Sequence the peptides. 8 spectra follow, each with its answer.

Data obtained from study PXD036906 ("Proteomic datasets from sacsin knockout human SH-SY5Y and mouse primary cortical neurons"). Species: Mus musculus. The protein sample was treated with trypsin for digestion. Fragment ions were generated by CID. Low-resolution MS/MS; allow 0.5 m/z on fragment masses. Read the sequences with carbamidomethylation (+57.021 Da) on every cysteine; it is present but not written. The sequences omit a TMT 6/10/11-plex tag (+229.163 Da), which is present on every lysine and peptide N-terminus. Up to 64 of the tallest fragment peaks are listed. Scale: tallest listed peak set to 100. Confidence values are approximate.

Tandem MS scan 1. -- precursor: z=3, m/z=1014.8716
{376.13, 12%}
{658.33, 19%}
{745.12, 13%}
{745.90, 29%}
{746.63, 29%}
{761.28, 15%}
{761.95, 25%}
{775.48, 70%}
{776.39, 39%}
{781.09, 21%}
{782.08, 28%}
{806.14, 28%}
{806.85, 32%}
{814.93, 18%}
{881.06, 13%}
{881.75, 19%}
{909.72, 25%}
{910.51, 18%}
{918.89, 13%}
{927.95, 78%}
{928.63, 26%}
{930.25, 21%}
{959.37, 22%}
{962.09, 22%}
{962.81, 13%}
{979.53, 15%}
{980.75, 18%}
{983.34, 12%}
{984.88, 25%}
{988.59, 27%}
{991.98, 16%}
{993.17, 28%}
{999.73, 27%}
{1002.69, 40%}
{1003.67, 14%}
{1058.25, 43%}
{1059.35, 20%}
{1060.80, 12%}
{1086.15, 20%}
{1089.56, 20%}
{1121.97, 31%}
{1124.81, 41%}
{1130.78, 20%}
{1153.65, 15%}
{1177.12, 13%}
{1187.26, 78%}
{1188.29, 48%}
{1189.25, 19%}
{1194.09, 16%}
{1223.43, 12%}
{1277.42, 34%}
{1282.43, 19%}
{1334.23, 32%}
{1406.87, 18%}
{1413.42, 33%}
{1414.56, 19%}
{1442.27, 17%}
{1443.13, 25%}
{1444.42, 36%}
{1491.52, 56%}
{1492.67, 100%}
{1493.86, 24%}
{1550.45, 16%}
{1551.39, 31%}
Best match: SVQLSWQEPEHPNGVITEYEIK via the M+1 peak
Est. probability: 98%
Alternative assignments: n/a
Assigned peaks: [(376.13, "y1"), (746.63, "y11^2+"), (775.48, "b11^2+"), (781.09, "y4"), (814.93, "y12^2+"), (881.75, "b13^2+"), (909.72, "b14^2+"), (918.89, "y14-H2O^2+"), (927.95, "y14^2+"), (930.25, "b6"), (959.37, "b15^2+"), (1058.25, "b7"), (1059.35, "b7 isotope"), (1121.97, "b18-H2O^2+"), (1130.78, "b18^2+"), (1187.26, "b8"), (1188.29, "b8 isotope"), (1223.43, "y8"), (1277.42, "b20^2+"), (1413.42, "b10"), (1414.56, "b10 isotope"), (1491.52, "y11"), (1550.45, "b11")]

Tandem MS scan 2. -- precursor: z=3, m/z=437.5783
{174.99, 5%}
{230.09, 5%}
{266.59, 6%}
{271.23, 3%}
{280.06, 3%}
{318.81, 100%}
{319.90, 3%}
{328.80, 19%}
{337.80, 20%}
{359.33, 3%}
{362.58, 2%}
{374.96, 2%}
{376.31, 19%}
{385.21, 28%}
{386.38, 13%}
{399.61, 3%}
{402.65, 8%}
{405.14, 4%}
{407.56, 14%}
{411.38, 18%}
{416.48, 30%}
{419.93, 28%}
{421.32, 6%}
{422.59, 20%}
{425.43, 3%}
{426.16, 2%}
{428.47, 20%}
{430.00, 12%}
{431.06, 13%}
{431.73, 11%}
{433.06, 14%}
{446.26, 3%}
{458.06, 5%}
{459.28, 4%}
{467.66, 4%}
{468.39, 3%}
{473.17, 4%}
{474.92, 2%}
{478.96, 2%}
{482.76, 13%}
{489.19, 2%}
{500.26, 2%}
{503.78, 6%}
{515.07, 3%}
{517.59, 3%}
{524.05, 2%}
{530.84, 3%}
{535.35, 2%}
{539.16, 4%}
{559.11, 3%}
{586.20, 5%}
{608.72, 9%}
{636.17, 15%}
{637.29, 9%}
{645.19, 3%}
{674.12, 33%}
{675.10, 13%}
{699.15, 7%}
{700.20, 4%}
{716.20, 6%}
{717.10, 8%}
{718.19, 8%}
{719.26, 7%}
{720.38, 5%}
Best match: NNTDPYK via the M+1 peak
Est. probability: 95%
Alternative assignments: n/a
Assigned peaks: [(318.81, "y3^2+"), (328.80, "b4-H2O^2+"), (337.80, "b4^2+"), (376.31, "y4^2+ or y1"), (430.00, "a2"), (431.06, "prec-H2O^3+"), (458.06, "b2"), (539.16, "y2"), (559.11, "b3"), (636.17, "y3"), (674.12, "b4"), (675.10, "b4 isotope")]

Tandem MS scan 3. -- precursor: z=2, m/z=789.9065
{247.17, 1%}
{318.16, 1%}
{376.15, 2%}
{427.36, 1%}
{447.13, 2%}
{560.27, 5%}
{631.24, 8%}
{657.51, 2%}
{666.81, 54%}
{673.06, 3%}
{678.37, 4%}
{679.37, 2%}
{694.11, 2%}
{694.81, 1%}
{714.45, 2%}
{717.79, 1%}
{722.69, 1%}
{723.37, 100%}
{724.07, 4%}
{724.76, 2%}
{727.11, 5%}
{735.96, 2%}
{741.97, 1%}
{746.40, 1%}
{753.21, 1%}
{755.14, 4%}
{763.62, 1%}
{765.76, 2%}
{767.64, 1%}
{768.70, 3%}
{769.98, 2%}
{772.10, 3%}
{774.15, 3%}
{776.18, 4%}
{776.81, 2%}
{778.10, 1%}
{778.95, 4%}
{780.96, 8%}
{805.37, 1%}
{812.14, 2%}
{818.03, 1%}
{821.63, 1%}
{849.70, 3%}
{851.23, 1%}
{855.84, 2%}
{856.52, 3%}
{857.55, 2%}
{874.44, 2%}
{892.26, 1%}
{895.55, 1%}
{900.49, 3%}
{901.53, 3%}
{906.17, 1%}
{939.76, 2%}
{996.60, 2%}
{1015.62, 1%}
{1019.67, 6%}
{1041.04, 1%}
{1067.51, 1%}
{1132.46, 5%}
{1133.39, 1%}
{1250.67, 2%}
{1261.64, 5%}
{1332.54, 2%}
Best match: DGSASGTTLLEALD
Est. probability: 90%
Alternative assignments: n/a
Assigned peaks: [(631.24, "b11^2+"), (780.96, "prec-H2O^2+"), (1132.46, "b10"), (1133.39, "b10 isotope"), (1261.64, "b11")]

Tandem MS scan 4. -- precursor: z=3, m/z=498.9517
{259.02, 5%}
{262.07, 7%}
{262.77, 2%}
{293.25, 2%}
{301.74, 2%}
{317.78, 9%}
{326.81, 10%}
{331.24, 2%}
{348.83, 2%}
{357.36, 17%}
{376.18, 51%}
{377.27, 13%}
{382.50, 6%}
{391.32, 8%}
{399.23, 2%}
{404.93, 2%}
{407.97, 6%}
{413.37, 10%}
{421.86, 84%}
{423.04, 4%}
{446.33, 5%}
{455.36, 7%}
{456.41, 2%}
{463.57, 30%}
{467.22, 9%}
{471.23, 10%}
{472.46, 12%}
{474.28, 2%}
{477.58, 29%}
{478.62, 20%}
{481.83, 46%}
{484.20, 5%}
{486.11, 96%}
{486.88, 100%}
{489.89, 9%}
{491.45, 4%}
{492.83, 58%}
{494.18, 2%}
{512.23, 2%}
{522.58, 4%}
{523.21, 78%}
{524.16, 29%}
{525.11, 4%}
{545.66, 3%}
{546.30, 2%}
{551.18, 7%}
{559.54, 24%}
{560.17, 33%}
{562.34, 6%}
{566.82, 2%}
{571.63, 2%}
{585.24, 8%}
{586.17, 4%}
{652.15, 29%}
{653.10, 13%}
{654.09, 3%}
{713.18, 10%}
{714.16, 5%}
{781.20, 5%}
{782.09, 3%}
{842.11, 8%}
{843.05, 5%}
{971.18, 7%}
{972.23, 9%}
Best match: QINQEEFK via the M+1 peak
Est. probability: 99%
Alternative assignments: n/a
Assigned peaks: [(262.07, "y2^2+"), (326.81, "y3^2+"), (357.36, "b4^2+"), (376.18, "y1"), (377.27, "y1 isotope"), (391.32, "y4^2+"), (421.86, "b5^2+"), (455.36, "y5^2+"), (471.23, "b2"), (477.58, "b6-H2O^2+ or b6-NH3^2+"), (486.11, "b6^2+"), (492.83, "prec-H2O^3+"), (512.23, "y6^2+"), (523.21, "y2"), (524.16, "y2 isotope"), (560.17, "b7^2+"), (585.24, "b3"), (586.17, "b3 isotope"), (652.15, "y3"), (653.10, "y3 isotope"), (713.18, "b4"), (714.16, "b4 isotope")]

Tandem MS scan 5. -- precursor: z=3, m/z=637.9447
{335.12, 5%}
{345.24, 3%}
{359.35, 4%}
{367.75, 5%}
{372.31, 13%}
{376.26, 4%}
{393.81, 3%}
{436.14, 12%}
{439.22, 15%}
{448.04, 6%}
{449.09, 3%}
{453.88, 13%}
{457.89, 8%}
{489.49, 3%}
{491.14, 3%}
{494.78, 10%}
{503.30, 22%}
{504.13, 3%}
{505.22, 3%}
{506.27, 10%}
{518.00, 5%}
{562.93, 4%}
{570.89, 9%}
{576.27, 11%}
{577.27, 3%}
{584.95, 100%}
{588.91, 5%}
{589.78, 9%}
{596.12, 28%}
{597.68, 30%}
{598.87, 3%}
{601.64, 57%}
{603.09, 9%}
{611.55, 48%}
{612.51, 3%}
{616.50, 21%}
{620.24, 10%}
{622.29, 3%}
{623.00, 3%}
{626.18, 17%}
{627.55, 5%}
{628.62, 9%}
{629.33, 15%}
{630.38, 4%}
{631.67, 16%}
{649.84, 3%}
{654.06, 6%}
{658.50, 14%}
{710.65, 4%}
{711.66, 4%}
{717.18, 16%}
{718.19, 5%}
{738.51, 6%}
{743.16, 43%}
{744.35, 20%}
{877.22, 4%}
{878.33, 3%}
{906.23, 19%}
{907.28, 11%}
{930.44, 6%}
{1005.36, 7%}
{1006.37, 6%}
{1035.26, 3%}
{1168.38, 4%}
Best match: FEPNCQYFCTCR via the M+1 peak
Est. probability: 99%
Alternative assignments: n/a
Assigned peaks: [(335.12, "y2"), (372.31, "y5^2+"), (436.14, "y3"), (439.22, "b5^2+"), (453.88, "y6^2+"), (503.30, "b6^2+"), (506.27, "b2"), (584.95, "b7^2+"), (596.12, "y4"), (597.68, "y8^2+"), (603.09, "b3"), (631.67, "prec-H2O^3+"), (658.50, "b8^2+"), (717.18, "b4"), (718.19, "b4 isotope"), (743.16, "y5"), (744.35, "y5 isotope"), (877.22, "b5"), (906.23, "y6"), (907.28, "y6 isotope"), (1005.36, "b6"), (1006.37, "b6 isotope"), (1168.38, "b7")]

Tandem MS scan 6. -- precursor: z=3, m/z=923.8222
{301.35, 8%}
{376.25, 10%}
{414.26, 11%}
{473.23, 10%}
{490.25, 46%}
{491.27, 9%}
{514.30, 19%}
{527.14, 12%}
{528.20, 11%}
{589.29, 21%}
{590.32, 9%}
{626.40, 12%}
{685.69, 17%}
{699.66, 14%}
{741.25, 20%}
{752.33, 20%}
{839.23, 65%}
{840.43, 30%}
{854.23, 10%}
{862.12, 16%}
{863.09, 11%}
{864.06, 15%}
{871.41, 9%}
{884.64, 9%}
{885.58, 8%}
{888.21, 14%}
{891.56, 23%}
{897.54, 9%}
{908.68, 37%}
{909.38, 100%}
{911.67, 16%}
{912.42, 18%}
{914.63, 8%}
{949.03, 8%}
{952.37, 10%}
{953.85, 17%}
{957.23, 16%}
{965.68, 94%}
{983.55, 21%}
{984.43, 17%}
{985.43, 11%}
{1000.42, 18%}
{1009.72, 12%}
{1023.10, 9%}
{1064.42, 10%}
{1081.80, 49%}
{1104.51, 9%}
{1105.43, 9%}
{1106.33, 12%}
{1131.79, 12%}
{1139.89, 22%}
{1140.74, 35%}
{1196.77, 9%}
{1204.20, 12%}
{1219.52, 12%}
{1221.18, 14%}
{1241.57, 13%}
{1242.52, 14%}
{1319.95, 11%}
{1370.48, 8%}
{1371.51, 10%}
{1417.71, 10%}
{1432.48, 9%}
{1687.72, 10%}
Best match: GQVPLESDSVEFNNAISYVNK via the M+1 peak
Est. probability: 99%
Alternative assignments: n/a
Assigned peaks: [(376.25, "y1"), (473.23, "y2-NH3"), (490.25, "y2"), (491.27, "y2 isotope"), (514.30, "b3"), (589.29, "y3"), (590.32, "y3 isotope"), (626.40, "y9^2+"), (685.69, "b11^2+"), (699.66, "y10^2+"), (752.33, "y4"), (839.23, "y5"), (909.38, "b15^2+"), (912.42, "a7"), (952.37, "y6"), (965.68, "b16^2+"), (1023.10, "y16^2+"), (1081.80, "b18-H2O^2+"), (1139.89, "b19^2+"), (1241.57, "b10 or y20^2+"), (1370.48, "b11")]

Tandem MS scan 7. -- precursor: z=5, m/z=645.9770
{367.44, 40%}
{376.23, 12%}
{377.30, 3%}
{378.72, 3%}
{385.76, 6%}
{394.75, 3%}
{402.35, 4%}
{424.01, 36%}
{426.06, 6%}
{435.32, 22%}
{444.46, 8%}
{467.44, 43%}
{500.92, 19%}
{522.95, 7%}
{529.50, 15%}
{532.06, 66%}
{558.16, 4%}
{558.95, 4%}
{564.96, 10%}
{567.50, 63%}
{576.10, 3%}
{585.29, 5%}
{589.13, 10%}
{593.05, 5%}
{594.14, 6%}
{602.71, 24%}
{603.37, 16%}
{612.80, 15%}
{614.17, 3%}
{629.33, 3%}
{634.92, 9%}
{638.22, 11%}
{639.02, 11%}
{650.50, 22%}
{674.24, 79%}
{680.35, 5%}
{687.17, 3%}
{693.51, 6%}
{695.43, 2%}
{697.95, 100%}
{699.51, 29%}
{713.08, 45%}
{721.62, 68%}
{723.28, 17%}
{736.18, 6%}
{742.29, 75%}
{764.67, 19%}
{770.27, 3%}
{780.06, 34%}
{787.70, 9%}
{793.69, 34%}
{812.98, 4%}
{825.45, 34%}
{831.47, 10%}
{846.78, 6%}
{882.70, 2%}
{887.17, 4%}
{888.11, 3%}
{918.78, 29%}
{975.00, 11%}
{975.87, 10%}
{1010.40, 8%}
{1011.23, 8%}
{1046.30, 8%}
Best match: DDQVTVIGAGVTLHEALAAAESLKK via the M+2 peak
Est. probability: 99%
Alternative assignments: n/a
Assigned peaks: [(367.44, "y2^2+"), (376.23, "y1"), (377.30, "y1 isotope"), (424.01, "y3^2+"), (467.44, "y4^2+"), (500.92, "b7^2+"), (529.50, "b8^2+"), (532.06, "y5^2+"), (564.96, "b9^2+"), (567.50, "y6^2+"), (699.51, "y16^3+"), (723.28, "y17^3+"), (742.29, "y18^3+"), (780.06, "y19^3+"), (918.78, "b16^2+"), (975.00, "b17^2+"), (1010.40, "b18^2+"), (1046.30, "b19^2+")]

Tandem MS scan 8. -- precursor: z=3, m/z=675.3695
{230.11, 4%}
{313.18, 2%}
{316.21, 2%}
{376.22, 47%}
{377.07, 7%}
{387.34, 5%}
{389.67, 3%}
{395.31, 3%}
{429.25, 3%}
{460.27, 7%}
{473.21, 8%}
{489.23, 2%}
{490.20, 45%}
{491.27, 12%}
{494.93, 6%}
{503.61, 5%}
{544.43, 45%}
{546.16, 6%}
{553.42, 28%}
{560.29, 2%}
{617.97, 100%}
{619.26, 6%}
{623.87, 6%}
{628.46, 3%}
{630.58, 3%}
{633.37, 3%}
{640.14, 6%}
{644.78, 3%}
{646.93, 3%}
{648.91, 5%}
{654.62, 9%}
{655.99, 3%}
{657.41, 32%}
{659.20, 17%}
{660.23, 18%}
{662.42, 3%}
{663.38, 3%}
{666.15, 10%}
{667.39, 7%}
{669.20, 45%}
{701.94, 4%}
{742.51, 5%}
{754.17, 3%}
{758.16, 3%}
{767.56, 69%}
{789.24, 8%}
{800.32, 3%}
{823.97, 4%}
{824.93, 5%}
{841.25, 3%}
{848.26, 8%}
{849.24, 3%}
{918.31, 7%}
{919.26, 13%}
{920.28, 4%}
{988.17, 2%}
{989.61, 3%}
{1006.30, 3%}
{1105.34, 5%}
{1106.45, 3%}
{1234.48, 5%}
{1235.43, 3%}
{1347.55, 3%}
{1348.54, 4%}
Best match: EENFVASVELWNK via the M+1 peak
Est. probability: 99%
Alternative assignments: n/a
Assigned peaks: [(376.22, "y1"), (377.07, "y1 isotope"), (473.21, "y2-NH3"), (490.20, "y2"), (491.27, "y2 isotope"), (503.61, "b7^2+"), (553.42, "b8^2+"), (617.97, "b9^2+"), (659.20, "y3-NH3"), (669.20, "prec-H2O^3+"), (767.56, "b11^2+"), (789.24, "y4"), (848.26, "b5"), (849.24, "b5 isotope"), (918.31, "y5"), (919.26, "b6"), (920.28, "b6 isotope"), (1006.30, "b7"), (1105.34, "b8"), (1106.45, "b8 isotope"), (1234.48, "b9"), (1235.43, "b9 isotope"), (1347.55, "b10")]